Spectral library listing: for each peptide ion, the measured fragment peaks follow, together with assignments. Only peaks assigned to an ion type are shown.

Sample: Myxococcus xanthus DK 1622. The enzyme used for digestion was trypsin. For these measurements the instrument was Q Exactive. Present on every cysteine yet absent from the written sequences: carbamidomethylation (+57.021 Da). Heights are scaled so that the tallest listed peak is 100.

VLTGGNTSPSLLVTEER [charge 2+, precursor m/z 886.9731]
- (158.093, 1) y1-NH3
- (159.076, 4) internal TG
- (175.119, 17) y1
- (185.165, 27) a2
- (198.087, 2) internal NT-H2O
- (213.160, 26) b2
- (215.139, 4) internal LT
- (216.098, 7) internal NT
- (229.094, 2) internal GGN
- (273.119, 2) internal GNT
- (304.161, 12) y2
- (314.208, 6) b3
- (330.140, 11) internal TGGN
- (353.218, 2) b4-H2O
- (400.255, 2) a5
- (410.241, 2) b5-H2O
- (428.252, 2) b5
- (433.204, 6) y3
- (522.288, 4) y9(2+)
- (524.282, 3) b6-H2O
- (525.270, 3) b6-NH3
- (534.252, 27) y4
- (542.296, 3) b6
- (607.322, 2) y11-H2O(2+)
- (625.330, 3) b7-H2O
- (626.311, 2) b7-NH3
- (633.320, 17) y5
- (643.342, 3) b7
- (712.355, 5) b8-H2O
- (721.370, 1) y14-H2O(2+)
- (721.869, 2) y14-H2O(2+) 13C
- (730.371, 2) b8
- (746.403, 15) y6
- (771.889, 4) y15-H2O(2+)
- (780.897, 2) y15(2+)
- (859.489, 5) y7
- (877.970, 3) precursor-H2O(2+)
- (946.521, 6) y8
- (1025.562, 3) y9-H2O
- (1026.549, 2) y9-NH3
- (1027.536, 1) b11
- (1043.573, 100) y9
- (1112.591, 2) y10-H2O
- (1130.605, 44) y10
- (1213.646, 2) y11-H2O
- (1231.653, 24) y11
- (1328.668, 2) y12-NH3
- (1345.694, 10) y12
- (1402.720, 11) y13
- (1442.709, 3) y14-NH3
- (1459.740, 19) y14
- (1542.775, 1) y15-H2O
- (1543.759, 3) y15-NH3
- (1560.789, 16) y15
Confidence: 99%

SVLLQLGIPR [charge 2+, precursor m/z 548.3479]
- (84.045, 6) Imm-Q-NH3
- (86.097, 100) Imm-L/I
- (101.072, 11) Imm-Q
- (112.087, 1) Imm-R-NH3
- (158.093, 2) y1-NH3
- (159.113, 68) a2
- (169.097, 2) b2-H2O
- (175.119, 16) y1
- (183.149, 4) internal IP-CO
- (185.165, 2) internal VL-CO
- (187.108, 81) b2
- (199.181, 18) internal LL-CO
- (211.144, 3) internal IP
- (213.160, 2) internal VL
- (227.175, 11) internal LL
- (242.150, 11) internal LQ
- (255.145, 16) y2-NH3
- (272.172, 35) y2
- (282.181, 5) b3-H2O
- (300.192, 39) b3
- (355.234, 9) internal LLQ
- (385.257, 7) y3
- (395.266, 2) b4-H2O
- (412.255, 2) internal LQLG
- (413.276, 4) b4
- (442.277, 46) y4
- (555.362, 38) y5
- (666.396, 10) y6-NH3
- (683.420, 47) y6
- (796.503, 40) y7
- (909.588, 28) y8
Confidence: 99%

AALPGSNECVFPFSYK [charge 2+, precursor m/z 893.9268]
- (127.087, 5) internal PG-CO
- (129.102, 19) y1-H2O
- (130.086, 9) y1-NH3
- (133.043, 6) Imm-C(cam)
- (136.076, 16) Imm-Y
- (143.081, 16) b2
- (147.113, 18) y1
- (155.081, 18) internal PG
- (211.143, 11) internal LP
- (242.113, 10) internal PGS
- (244.092, 4) internal NE
- (256.165, 8) b3
- (260.106, 7) internal CV
- (282.182, 6) internal ALP
- (310.177, 17) y2
- (332.160, 5) internal PFS
- (356.159, 8) internal PGSN
- (397.209, 21) y3
- (485.199, 18) internal PGSNE
- (544.274, 6) y4
- (623.318, 3) y5-H2O
- (641.330, 78) y5
- (645.230, 3) internal PGSNEC
- (757.340, 10) y13-H2O(2+)
- (757.838, 11) y13-NH3(2+)
- (766.348, 100) y13(2+)
- (788.399, 38) y6
- (822.892, 12) y14(2+)
- (887.471, 15) y7
- (1047.502, 47) y8
- (1176.530, 11) y9
- (1290.578, 10) y10
- (1373.604, 7) b13-NH3
- (1377.620, 9) y11
- (1434.639, 16) y12
- (1531.689, 38) y13
Confidence: 99%

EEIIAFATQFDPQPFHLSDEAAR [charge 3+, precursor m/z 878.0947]
- (185.128, 9) internal IA
- (199.181, 8) internal II-CO
- (201.123, 31) internal LS
- (212.103, 6) internal TQ-H2O
- (215.139, 8) internal EI-CO
- (226.118, 28) internal PQ
- (227.175, 8) internal II
- (230.114, 21) internal TQ
- (231.097, 10) a2
- (241.082, 10) b2-H2O
- (243.133, 9) internal EI
- (259.093, 100) b2
- (301.153, 7) internal ATQ
- (354.166, 26) b3-H2O
- (372.177, 47) b3
- (391.196, 19) internal AFAT
- (446.235, 21) y4
- (467.252, 8) b4-H2O
- (492.210, 9) internal TQFD
- (538.288, 19) b5-H2O
- (571.784, 23) y10(2+)
- (627.301, 6) y11-NH3(2+)
- (648.298, 22) y6
- (684.339, 51) y12(2+)
- (761.378, 21) y7
- (898.443, 20) y8
- (929.942, 10) y16(2+)
- (965.466, 24) y17(2+)
- (1038.996, 17) y18(2+)
- (1074.516, 23) y19(2+)
- (1142.554, 67) y10
- (1367.667, 85) y12
- (1482.696, 21) y13
Confidence: 99%

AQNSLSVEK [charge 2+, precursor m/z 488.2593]
- (72.082, 83) Imm-V
- (84.045, 16) Imm-E-H2O
- (84.082, 28) Imm-K-NH3
- (86.097, 100) Imm-L/I
- (87.056, 8) Imm-N
- (101.072, 9) Imm-Q
- (102.055, 13) Imm-E
- (129.102, 46) y1-H2O
- (130.086, 11) y1-NH3
- (147.113, 25) y1
- (172.108, 8) a2
- (183.076, 45) b2-NH3
- (200.103, 52) b2
- (201.123, 4) internal SL
- (202.083, 4) internal NS
- (258.145, 11) y2-H2O
- (276.155, 14) y2
- (297.119, 3) b3-NH3
- (315.167, 3) internal NSL
- (375.224, 13) y3
- (402.201, 3) internal NSLS
- (443.735, 8) y8-H2O(2+)
- (462.256, 23) y4
- (575.339, 9) y5
- (662.376, 15) y6
- (759.388, 9) y7-NH3
- (776.415, 50) y7
- (887.443, 15) y8-NH3
Confidence: 99%